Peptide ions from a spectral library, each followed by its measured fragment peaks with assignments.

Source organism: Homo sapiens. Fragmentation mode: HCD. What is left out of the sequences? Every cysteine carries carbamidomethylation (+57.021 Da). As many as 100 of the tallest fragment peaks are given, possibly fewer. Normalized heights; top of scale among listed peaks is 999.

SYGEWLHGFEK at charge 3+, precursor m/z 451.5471
  101.0717   33
  102.0556   84 imm E
  110.0719   200 imm H
  116.0712   28
  119.0496   28
  120.0814   318 imm F
  124.0397   25
  129.1027   317 y1-H2O
  130.0656   69
  130.0867   150 y1-NH3
  132.0813   49
  133.0435   48
  136.0761   570 imm Y
  141.0662   81
  143.1183   30
  144.0812   142
  147.1132   268 y1
  157.1337   31
  158.0928   28
  159.0769   117 int GE-CO
  159.0921   499 imm W
  160.0757   69
  166.0867   39
  169.1341   70
  170.0604   104
  173.1288   46
  175.1194   176
  178.0868   159
  185.1652   30
  187.0720   65 int GE
  187.0866   39
  195.0881   46 int HG
  197.1290   35
  199.1811   140
  200.1397   57
  201.1237   47
  205.0978   41 int GF
  217.1374   60
  219.1501   26
  221.0920   34 int YG
  221.7536   61
  223.1083   999 a2
  225.1239   28
  227.1758   93
  230.1144   53
  235.1446   84
  240.1347   27
  242.1870   30
  245.1315   24
  248.1611   24
  251.1027   45 b2
  251.1512   27 int LH
  258.1453   46 y2-H2O
  260.1975   25
  263.0853   25
  272.1763   57
  276.1364   36
  276.1544   34 y2
  277.1190   32 int FE
  280.1122   115
  288.2035   24
  289.1348   40
  294.1820   99
  300.1924   27
  306.1617   34
  309.1569   35 y5++
  322.1892   48
  324.1464   29
  336.7007   29
  342.1570   34 int HGF
  358.2099   28
  373.1515   81 int GEW
  380.1939   29
  393.2504   32
  397.2212   33
  423.2266   32 y3
  437.2308   31 int WLH
  458.7385   62 y7++
  471.2017   59 int HGFE
  479.2633   40
  480.2454   186 y4
  489.2102   25
  496.2887   89
  514.2551   23 y8-H2O++
  543.3890   23
  551.7705   88 y9++
  575.3219   89
  593.3674   76
  599.2954   44 y5-H2O
  617.3054   267 y5
  623.2932   36
  642.4560   81
  653.3049   71
  658.4518   43
  674.3947   42
  676.3873   30
  730.3909   122 y6
  827.3835   29
  916.4683   89 y7
  956.4260   31
Match confidence: secure

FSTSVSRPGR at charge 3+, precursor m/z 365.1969
  103.0546   64
  110.0717   22
  112.0875   19 imm R-NH3
  114.1030   37
  116.0710   34
  120.0809   999 imm F
  129.1024   18
  143.0816   28
  159.0916   14
  159.1123   30 int SV-CO
  161.0916   49 int ST-CO
  162.0908   61
  171.0754   24 int ST-H2O
  175.1186   43 y1
  187.1077   13 int SV
  189.0869   44 int ST
  189.1021   10
  207.1128   128 a2
  217.0968   10 b2-H2O
  233.1644   17
  235.1066   31 b2
  240.0965   15
  258.1080   28
  270.1447   11
  286.6666   25 y5++
  304.1664   18
  312.1656   18 y3-NH3
  329.1922   76 y3
  336.2005   36 y6++
  379.7164   125 y7++
  408.2281   36
  421.2363   29 y8-H2O++
  430.2408   404 y8++
  447.2372   10
  449.7433   12
  451.7431   21
  455.7457   146
  458.7531   15
  464.7515   66 y9-H2O++
  468.2672   14 y4-NH3
  473.7567   680 y9++
  478.7505   29
  512.2947   12
  530.3046   10
  555.2987   120 y5-NH3
  572.3259   19 y5
  602.3269   13
  618.3205   17
  654.3689   41 y6-NH3
  703.3718   12
  741.3979   69 y7-NH3
  758.4302   14 y7
  772.3955   11
  790.4031   15
Match confidence: secure

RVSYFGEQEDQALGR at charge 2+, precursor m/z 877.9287
  112.0874   63 imm R-NH3
  115.0872   21
  116.0711   17
  120.0813   48 imm F
  136.0764   147 imm Y
  157.1093   80 y1-H2O
  158.0932   98 y1-NH3
  169.1346   17
  172.1088   23
  175.1198   265 y1
  182.0929   21
  198.0881   22
  211.1565   145
  215.1149   77 y2-NH3
  223.1086   37 int SY-CO
  228.1832   17 a2
  232.1415   64 y2
  239.1506   46 b2-NH3
  244.0941   45 int DQ
  251.1040   19 int SY
  253.0953   23
  258.1104   21 int EQ
  283.1450   24
  289.1627   77
  315.1320   42 int GEQ
  328.1985   73 y3-NH3
  332.1613   57 int VSY-H2O
  345.2259   52 y3
  350.1732   18 int VSY
  350.7154   43
  371.2162   59
  373.1371   39 int QED
  416.2639   103 y4
  469.2482   19
  478.2792   41 a4
  489.2464   20 b4-NH3
  491.2347   66
  506.2750   48 b4
  509.2882   22
  526.3133   256
  527.2979   260 y5-NH3
  536.7798   46
  544.3229   999 y5
  606.2759   20 b10++
  608.3212   22
  625.3568   30
  653.3478   104 b5
  659.3498   178 y6
  665.3486   20
  683.4001   69
  697.3041   18 b12-NH3++
  700.4241   214
  710.3669   49 b6
  745.2969   72
  778.4287   58
  784.8825   22
  788.3910   19 y7
  798.4188   19
  811.4052   76
  822.3793   60 b7-NH3
  839.4077   198 b7
  855.4206   19
  860.4163   47
  860.9149   60
  861.4056   23
  868.9257   148 parent-H2O++
  869.4219   604 parent-NH3++
  898.4332   18 y8-H2O
  899.4272   52 y8-NH3
  916.4542   93 y8
  927.4658   18
  967.4755   69 b8
  968.4637   23
  1045.5060   19 y9
  1055.4327   21
  1068.5149   59 a9
  1079.4834   57 b9-NH3
  1096.5137   133 b9
  1102.5215   107 y10
  1113.5309   20
  1114.5206   33
  1139.5524   49
  1193.5206   22 b10-H2O
  1194.5153   153 b10-NH3
  1198.5674   20
  1211.5392   621 b10
  1241.5958   47
  1249.5902   58 y11
  1339.6084   23 b11
  1393.5936   39 b12-NH3
  1394.6141   22
  1410.6504   59 b12
  1411.6353   40
  1413.6554   17
  1499.6818   78 y13
  1580.7493   55 b14
  1582.7585   57
  1598.7487   102 y14
  1600.7667   46
  1695.8260   20
Match confidence: secure

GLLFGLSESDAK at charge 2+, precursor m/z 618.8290
  110.0714   136
  120.0812   328 imm F
  120.0883   35
  129.1023   166 y1-H2O
  130.0862   38 y1-NH3
  131.0520   20
  134.7754   18
  136.0760   46
  142.1228   29
  143.1097   20
  143.1180   291 a2
  146.8494   20
  147.1129   71 y1
  154.0862   56
  156.0228   22
  159.1128   42
  163.1772   21
  170.1343   23
  171.1134   338 b2
  175.1190   71
  177.4984   21
  183.1492   26
  186.1232   28
  187.1440   79
  191.1160   24
  197.1283   39
  199.1805   28 int LL-CO
  207.1912   25
  215.1395   53
  218.1501   134 y2
  227.1759   47 int LL
  228.1350   50
  232.0033   38
  233.1653   144 int LF-CO
  234.3083   29
  239.1754   71
  245.4339   25
  246.1204   26
  256.0028   58
  261.1603   76 int LF
  273.0300   135
  274.0127   55
  284.0089   207
  284.1968   363 b3
  285.2321   35
  313.2219   36
  315.0403   126
  318.1817   75 int LFG
  341.2175   43
  347.2122   36
  360.6823   33
  370.9984   37
  375.1969   37
  386.2433   36
  403.2666   35
  420.2101   167 y4
  496.9916   76
  522.2343   37
  549.2516   145 y5
  555.8049   59
  614.2737   44
  636.2846   411 y6
  656.8218   35
  706.3608   56
  720.3784   39
  749.3708   169 y7
  806.3901   999 y8
  849.4066   42
  860.3850   52
  864.5124   64
  953.4573   656 y9
  1066.5468   173 y10
Match confidence: secure